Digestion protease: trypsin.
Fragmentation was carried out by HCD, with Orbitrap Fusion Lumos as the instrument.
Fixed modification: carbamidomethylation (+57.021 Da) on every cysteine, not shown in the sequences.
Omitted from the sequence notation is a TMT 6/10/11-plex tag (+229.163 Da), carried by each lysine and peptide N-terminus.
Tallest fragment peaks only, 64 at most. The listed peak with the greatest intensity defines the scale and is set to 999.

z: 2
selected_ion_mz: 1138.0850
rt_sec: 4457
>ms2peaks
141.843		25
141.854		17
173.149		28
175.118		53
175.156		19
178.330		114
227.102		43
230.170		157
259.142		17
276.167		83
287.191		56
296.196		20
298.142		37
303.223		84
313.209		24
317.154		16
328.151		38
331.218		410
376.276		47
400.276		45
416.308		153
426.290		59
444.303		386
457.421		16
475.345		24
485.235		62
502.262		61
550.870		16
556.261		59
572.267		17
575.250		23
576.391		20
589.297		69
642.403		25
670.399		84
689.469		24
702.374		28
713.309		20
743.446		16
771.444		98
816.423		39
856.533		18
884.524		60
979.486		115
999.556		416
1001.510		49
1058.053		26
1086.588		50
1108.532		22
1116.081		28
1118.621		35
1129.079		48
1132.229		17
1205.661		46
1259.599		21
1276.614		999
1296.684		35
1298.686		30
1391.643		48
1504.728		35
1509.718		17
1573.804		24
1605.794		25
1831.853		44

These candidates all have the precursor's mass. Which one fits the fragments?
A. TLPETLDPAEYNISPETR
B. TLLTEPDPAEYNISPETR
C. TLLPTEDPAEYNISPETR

The answer is TLPETLDPAEYNISPETR, option A. Match counts for b and y ions: 21 for A, 17 for B and 17 for C.

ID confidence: 99%
Peak assignments: 175.12 (y1 +R), 276.17 (y2 +T), 502.26 (y4 +PE), 589.30 (y5 +S), 702.37 (y6 +I), 816.42 (y7 +N), 979.49 (y8 +Y), 1108.53 (y9 +E), 1276.61 (y11 +PA), 1391.64 (y12 +D), 1504.73 (y13 +L), 1605.79 (y14 +T), 1831.85 (y16 +PE), 331.22 (b1 +T), 444.30 (b2 +L), 670.40 (b4 +PE), 771.44 (b5 +T), 884.52 (b6 +L), 999.56 (b7 +D), 1296.68 (b10 +PAE), 1573.80 (b12 +YN), 259.14 (y2-NH3), 485.24 (y4-NH3), 572.27 (y5-NH3), 1259.60 (y11-NH3), 426.29 (b2-H2O), 303.22 (a1), 416.31 (a2), 642.40 (a4), 743.45 (a5), 856.53 (a6), 1129.08 (prec-H2O++), 227.10 (internal PE), 298.14 (internal PAE), 328.15 (internal PET), 556.26 (internal PETLD), 575.25 (internal PAEYN), 230.17 (whole tag)